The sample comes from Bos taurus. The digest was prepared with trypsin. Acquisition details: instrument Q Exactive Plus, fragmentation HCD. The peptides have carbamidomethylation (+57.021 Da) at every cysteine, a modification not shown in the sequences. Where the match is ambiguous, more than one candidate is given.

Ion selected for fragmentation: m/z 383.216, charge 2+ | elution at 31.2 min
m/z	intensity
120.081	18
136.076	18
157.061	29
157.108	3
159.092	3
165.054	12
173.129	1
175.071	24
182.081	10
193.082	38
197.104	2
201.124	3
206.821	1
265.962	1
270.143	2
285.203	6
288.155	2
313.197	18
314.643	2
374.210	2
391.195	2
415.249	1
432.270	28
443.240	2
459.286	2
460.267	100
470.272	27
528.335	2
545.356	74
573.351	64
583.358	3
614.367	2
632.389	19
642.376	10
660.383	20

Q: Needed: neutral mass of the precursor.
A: The neutral mass is 764.417 Da, from (m/z − 1.00728) × 2.

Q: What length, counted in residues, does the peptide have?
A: It contains 7 residues.

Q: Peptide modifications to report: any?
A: No modifications to list.

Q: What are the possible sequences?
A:
- RGVFLSS	99%

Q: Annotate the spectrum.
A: y2 +SS 193.082, b3 +RGV 313.197, b4 +F 460.267, b5 +L 573.351, b6 +S 660.383, y2-H2O 175.071, y3-H2O 288.155, b2-NH3 197.104, b4-NH3 443.240, b6-H2O 642.376, a3 285.203, a4 432.270, a5 545.356, a6 632.389, parent-H2O^2 374.210, internal LS-CO 173.129, internal LS 201.124, imm F 120.081

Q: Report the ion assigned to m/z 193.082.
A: m/z 193.082 is labelled y2, which refers to the last 2 residues (SS), charge 1+.

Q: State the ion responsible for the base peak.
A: The m/z 460.267 peak is b4, meaning the first 4 residues (RGVF), charge 1+.